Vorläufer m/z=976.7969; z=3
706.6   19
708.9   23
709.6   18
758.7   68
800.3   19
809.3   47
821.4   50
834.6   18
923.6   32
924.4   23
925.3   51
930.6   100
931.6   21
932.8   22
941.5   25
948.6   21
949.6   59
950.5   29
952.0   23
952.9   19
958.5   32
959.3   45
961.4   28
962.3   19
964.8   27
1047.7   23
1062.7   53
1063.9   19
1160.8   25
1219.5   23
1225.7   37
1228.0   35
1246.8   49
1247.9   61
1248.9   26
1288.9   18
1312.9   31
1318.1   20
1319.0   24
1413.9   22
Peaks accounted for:
706.6 y6
949.6 y8 +QD
1062.7 y9 +L
1225.7 y10 +Y
1312.9 y11 +S
1413.9 y12 +T
941.5 y16++
948.6 b9
1047.7 b10 +V
1160.8 b11 +L
1288.9 b12 +Q
708.9 b13++ +Q
758.7 b14++ +V
809.3 b15++ +T
1219.5 b22++
930.6 b9-H2O
800.3 b15-H2O++
925.3 b17-H2O++
931.6 b9-H2O M+1
950.5 y8 M+1
1063.9 y9 M+1
ID: VVGDSQNTM[Oxidation]VLQQVTSYLQDDVESEK [highly likely, 90%]
Chemical formula: C122H198N32O49S
Monoisotopic mass: 2927.3706 Da
Mass error: -0.6 ppm
Share of listed intensity explained: 56%
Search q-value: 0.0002
Protein: CASTOR/POLLUX/SYM8 ion channel conserved domain-containing protein (SELMODRAFT_155112, D8SGE5)
Organism: Selaginella moellendorffii
Residues the ladder does not order: V1-M9, Q19-D20, D21-V22, E23-K26

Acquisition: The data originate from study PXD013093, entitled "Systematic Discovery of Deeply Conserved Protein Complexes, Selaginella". The sample originates from Selaginella moellendorffii. Conditions of this sample: run type: fraction series; material: green tissue; extract: native protein extract, size exclusion chromatography; fraction: SEC fraction 04. Digest: trypsin. Mass spectrometer: Orbitrap Fusion Lumos. Fragment masses are of low resolution, good to about 0.5 m/z.